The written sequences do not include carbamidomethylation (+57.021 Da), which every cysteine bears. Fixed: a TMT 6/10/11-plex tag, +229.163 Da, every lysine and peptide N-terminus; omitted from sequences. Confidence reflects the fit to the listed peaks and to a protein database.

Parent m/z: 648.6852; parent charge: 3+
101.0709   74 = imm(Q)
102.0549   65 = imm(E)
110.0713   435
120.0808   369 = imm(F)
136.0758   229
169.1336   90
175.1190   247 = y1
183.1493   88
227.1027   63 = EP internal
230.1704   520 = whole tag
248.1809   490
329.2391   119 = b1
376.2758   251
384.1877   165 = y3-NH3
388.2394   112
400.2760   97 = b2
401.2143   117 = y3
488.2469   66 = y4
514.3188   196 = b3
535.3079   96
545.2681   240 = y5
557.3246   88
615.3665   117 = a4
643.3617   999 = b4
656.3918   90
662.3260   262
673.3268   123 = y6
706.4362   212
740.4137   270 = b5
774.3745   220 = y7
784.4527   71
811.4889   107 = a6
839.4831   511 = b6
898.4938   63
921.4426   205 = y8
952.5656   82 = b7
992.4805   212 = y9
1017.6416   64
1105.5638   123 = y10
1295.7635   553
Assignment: VANEPVLAFTQGSPER (confidence 0.99)
Molecular formula: C83[13C]4H139N22[15N]O27
Monoisotopic mass: 1943.0315 Da
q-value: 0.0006
Protein match: Delta-1-pyrroline-5-carboxylate dehydrogenase, mitochondrial (ALDH4A1, P30038)
Species: Homo sapiens
Measured neutral mass: 1943.034 Da

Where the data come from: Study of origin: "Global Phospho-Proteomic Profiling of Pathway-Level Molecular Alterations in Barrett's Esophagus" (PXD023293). Origin (species): Homo sapiens. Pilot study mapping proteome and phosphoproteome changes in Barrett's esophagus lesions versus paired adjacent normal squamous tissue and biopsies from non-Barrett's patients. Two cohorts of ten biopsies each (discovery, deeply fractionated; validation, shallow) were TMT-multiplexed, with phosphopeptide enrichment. Conditions of this sample: material: esophageal biopsy; multiplexed: Barrett's esophagus, paired adjacent normal and non-Barrett's control biopsies. Digestion: trypsin. Mass spectrometer used: Q Exactive HF-X. Fragment peaks have been charge-reduced to 1+ wherever their charge could be determined.